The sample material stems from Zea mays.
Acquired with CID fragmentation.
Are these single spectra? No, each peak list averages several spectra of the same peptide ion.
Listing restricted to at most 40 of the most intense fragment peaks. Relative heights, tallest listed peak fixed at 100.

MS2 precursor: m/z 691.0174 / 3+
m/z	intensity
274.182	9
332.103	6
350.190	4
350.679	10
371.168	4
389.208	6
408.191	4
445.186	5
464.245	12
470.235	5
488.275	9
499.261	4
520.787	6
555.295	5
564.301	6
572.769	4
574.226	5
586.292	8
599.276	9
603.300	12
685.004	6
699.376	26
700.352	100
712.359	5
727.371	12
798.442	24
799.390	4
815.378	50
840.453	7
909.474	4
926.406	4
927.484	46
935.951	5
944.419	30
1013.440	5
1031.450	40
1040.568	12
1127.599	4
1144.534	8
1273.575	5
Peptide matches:
  TVKPC(cam)LVELSEDPDVDVR (99%)
PTMs: carbamidomethylation on C5; Molecular formula: C88H147N23O32S; Stretches of unproven order: T1-V2, K3-C5, V17-R18
Fragment ions:
m/z 700.352: y6
m/z 815.378: y7
m/z 927.484: b8
m/z 1031.450: y9
m/z 944.419: y8
m/z 699.376: b6
m/z 798.442: b7
m/z 603.300: y5
m/z 464.245: b8^2
m/z 1040.568: b9
m/z 350.679: y6^2
m/z 274.182: y2
m/z 488.275: y4
m/z 599.276: int PC(cam)LVE
m/z 1144.534: y10
m/z 586.292: b5
m/z 332.103: int SED
m/z 564.301: b10^2
m/z 685.004: precursor-H2O^3
m/z 389.208: y3
m/z 520.787: b9^2
m/z 712.359: int PC(cam)LVEL
m/z 1273.575: y11
m/z 935.951: y16^2
m/z 445.186: int LSED
m/z 470.235: int PC(cam)LV
m/z 555.295: b10-H2O^2
m/z 1013.440: y9-H2O
m/z 408.191: y7^2
m/z 371.168: int PC(cam)L
m/z 572.769: y10^2
m/z 1127.599: b10
m/z 350.190: b6^2
m/z 499.261: int KPC(cam)L
m/z 926.406: y8-H2O
m/z 909.474: b8-H2O